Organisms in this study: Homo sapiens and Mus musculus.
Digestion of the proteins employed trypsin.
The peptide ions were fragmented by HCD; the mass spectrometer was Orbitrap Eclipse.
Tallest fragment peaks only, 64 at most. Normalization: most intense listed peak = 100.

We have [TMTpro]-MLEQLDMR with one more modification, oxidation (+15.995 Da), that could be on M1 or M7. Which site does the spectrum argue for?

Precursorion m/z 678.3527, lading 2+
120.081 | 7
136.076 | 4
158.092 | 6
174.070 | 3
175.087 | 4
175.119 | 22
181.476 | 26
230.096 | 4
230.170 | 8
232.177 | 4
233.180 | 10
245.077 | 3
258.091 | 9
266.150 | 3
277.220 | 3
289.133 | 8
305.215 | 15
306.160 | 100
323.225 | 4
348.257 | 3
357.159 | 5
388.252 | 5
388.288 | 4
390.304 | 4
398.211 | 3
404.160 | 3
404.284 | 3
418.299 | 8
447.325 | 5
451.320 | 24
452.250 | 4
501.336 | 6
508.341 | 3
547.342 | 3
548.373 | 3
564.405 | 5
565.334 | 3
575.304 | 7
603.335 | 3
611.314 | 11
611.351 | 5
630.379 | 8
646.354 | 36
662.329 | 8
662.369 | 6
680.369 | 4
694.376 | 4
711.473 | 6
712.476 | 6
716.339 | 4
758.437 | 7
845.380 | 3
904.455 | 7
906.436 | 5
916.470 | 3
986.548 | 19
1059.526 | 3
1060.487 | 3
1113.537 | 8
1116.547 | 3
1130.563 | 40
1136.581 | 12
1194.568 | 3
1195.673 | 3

Site: M1. Peptide: [TMTpro]-M[Oxidation]LEQLDMR. When tested against y2 at 306.160, y5 at 662.329 and y7 at 904.455, the placement at M1 holds and the placement at M7 does not.

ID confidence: confident, 99%
Assignments: y1 = 175.119, y2 = 306.160, y5 = 662.329, y7 = 904.455, b1 = 452.250, b2 = 565.334, b3 = 694.376, y1-NH3 = 158.092, y2-NH3 = 289.133, y3-NH3 = 404.160, b2-CH4SO = 501.336, b3-CH4SO = 630.379, b4-CH4SO = 758.437, b6-CH4SO = 986.548, prec-CH4SO^2+ = 646.354, cleaved tag = 305.215